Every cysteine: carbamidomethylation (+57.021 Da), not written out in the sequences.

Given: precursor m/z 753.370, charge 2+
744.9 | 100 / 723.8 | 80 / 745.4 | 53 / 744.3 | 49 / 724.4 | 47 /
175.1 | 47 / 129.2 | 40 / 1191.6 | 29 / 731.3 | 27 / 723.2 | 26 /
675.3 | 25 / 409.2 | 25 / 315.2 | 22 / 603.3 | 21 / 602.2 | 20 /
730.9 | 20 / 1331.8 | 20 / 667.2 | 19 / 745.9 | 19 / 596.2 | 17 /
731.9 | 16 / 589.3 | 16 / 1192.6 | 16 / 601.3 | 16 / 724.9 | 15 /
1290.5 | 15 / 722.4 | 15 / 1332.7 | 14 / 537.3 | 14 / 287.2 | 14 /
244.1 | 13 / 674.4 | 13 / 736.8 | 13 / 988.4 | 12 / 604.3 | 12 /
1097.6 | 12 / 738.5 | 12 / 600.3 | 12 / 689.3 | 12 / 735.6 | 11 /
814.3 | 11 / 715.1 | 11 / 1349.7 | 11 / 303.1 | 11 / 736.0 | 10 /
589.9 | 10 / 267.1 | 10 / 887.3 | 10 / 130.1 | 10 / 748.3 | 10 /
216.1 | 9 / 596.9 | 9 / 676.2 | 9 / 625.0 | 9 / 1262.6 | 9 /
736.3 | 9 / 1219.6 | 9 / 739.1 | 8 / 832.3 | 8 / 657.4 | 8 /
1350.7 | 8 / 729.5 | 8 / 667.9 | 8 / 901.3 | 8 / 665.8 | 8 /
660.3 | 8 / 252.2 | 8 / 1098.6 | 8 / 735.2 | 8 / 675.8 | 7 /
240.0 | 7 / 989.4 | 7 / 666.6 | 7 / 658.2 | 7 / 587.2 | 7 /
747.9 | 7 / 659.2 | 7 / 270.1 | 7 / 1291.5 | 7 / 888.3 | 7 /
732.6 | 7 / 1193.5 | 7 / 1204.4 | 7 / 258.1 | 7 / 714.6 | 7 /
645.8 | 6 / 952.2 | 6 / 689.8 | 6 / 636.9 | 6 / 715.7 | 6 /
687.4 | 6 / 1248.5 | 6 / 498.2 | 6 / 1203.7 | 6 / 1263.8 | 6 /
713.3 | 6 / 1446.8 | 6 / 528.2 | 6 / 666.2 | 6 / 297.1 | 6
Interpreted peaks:
y(1)+ +R 175.1
y(5)+ 600.3
y(6)+ +L 713.3
y(7)+ +T 814.3
y(8)+ +S 901.3
y(9)+ +S 988.4
y(11)+ +SQ 1203.7
y(11)++ 602.2
y(12)+ +S 1290.5
y(12)++ 645.8
b(2)+ +SK 216.1
b(3)+ +S 303.1
b(13)+ 1331.8
b(6)-H2O+ 587.2
b(7)-H2O+ 674.4
b(7)-NH3+ 675.3
p-H2O++ 744.3
y(9)+ isotope 989.4
y(12)+ isotope 1291.5
b(13)+ isotope 1332.7
Peptide call: SKSSQSSTLSHSNR (95%)
Modifications: none
Calculated monoisotopic mass: 1504.7230 Da
Share of listed intensity explained: 21%
Backbone bonds with an ion: 8 of 13
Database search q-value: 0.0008
Protein match: Plakophilin-1 (PKP1, Q13835)
Residues: 54-67
Taxon: Homo sapiens
Observed mass: 1504.725 Da

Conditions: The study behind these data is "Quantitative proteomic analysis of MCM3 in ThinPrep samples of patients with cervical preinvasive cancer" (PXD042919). Organism(s): Homo sapiens. Experimental condition: material: cervical cytology cells (ThinPrep liquid-based sample); method: Orbitrap Fusion Lumos, DDA. Proteolytic enzyme: trypsin. Expect fragment mass errors of up to 0.5 m/z.